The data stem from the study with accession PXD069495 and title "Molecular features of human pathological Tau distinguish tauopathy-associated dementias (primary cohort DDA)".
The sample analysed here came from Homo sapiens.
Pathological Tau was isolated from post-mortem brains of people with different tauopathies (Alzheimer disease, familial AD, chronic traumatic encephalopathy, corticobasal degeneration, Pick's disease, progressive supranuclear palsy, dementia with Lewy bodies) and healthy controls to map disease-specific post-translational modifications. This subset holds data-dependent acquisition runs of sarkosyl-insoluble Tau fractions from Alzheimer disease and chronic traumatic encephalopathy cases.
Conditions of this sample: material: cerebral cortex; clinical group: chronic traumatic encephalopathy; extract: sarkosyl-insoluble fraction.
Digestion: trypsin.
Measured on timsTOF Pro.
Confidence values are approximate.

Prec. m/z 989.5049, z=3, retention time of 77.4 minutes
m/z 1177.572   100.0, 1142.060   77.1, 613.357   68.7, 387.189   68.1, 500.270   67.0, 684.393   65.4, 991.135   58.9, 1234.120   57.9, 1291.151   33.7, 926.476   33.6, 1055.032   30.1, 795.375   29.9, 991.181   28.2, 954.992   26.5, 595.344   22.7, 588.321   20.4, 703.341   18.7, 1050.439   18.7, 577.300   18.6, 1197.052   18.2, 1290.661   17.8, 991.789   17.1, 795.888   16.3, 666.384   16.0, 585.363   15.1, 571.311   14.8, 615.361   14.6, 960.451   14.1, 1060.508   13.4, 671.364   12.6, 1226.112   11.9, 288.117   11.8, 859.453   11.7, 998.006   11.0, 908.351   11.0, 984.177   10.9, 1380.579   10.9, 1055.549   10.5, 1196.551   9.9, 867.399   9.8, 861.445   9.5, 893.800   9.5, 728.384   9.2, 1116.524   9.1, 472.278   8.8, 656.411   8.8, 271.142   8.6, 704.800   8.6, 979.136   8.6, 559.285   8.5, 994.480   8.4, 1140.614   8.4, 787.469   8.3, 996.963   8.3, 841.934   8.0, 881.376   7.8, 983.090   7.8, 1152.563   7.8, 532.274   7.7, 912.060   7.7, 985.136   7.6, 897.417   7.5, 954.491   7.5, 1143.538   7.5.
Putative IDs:
1. GTEVILAC[Propionamide]NSGPALNDVTHSESLIVAER (probable)
Mods: propionamide on C8; Matched intensity: 53%; Bonds covered: 13 of 27; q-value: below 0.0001; Source protein: 4'-phosphopantetheine phosphatase (PANK4, Q9NVE7); Measured neutral mass: 2965.493 Da; Stretches of unproven order: G1-E3, P12-A13, L14-N15, D16-T18, H19-E21, S22-R28
Peak labels: b3 = 288.117, b4 = 387.189, a5 = 472.278, b5 = 500.270, a6 = 585.363, b6-H2O = 595.344, b6 = 613.357, b7-H2O = 666.384, b7 = 684.393, y13(2+) = 728.384, y7 = 787.469, y15(2+) = 841.934, y25(3+) = 893.800, y18(2+) = 954.491, y19(2+) = 998.006, y20(2+) = 1055.032, b11 = 1116.524, y10 = 1140.614, y21(2+) = 1142.060, y22(2+) = 1177.572, b12-NH3 = 1196.551, y23(2+) = 1234.120, y24(2+) = 1290.661